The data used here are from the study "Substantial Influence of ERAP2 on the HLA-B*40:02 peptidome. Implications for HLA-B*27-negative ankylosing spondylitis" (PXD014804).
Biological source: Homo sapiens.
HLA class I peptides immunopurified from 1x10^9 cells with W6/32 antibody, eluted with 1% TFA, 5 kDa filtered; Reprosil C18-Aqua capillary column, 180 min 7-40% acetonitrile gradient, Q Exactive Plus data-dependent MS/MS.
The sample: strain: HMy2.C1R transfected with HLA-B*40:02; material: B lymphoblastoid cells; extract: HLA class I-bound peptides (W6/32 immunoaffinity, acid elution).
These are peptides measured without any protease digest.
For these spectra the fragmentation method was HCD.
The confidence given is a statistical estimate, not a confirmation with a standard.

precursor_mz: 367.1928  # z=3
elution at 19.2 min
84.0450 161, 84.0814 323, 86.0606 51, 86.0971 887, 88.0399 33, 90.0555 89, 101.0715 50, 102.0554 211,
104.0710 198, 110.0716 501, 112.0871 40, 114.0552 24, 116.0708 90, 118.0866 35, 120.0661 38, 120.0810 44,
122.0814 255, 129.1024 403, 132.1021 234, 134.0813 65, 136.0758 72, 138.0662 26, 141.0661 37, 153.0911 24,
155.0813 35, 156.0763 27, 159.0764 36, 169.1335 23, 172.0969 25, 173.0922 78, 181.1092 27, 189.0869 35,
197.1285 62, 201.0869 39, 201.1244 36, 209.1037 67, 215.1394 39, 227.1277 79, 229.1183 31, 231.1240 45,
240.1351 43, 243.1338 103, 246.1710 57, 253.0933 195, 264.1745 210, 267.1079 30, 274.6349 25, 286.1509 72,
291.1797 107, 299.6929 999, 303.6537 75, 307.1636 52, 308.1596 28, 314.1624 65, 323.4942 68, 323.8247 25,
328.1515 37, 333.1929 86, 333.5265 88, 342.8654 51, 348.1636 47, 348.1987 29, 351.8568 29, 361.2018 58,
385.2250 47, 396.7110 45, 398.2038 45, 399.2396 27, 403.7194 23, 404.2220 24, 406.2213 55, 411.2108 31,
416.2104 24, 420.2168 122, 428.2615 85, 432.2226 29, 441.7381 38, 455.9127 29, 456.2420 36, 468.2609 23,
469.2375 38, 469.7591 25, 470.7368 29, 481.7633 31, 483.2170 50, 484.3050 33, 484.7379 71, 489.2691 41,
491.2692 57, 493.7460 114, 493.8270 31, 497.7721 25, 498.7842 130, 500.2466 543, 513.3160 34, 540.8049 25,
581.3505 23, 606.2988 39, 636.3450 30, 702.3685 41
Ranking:
1. HDLKHAHEL - confident, 99%
Modifications: none | Elemental formula: C48H74N16O14 | Precursor mass error: -0.4 ppm | Matched intensity: 35% | Bond coverage: 6 of 8 | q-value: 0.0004 | Protein match: Armadillo repeat-containing protein 8 (ARMC8, Q8IUR7) | Location: 349-357 | Taxon: Homo sapiens
Annotation: 84.0450 imm(E-H2O), 84.0814 imm(K-NH3), 86.0971 imm(L/I), 88.0399 imm(D), 102.0554 imm(E), 110.0716 imm(H), 132.1021 y1, 243.1338 y2-H2O, 253.0933 b2, 303.6537 y5++, 307.1636 b5-H2O++, 348.1636 b3-H2O, 398.2038 y3, 411.2108 b7-H2O++, 420.2168 b7++, 469.2375 y4, 484.7379 b8++, 606.2988 y5, 702.3685 b6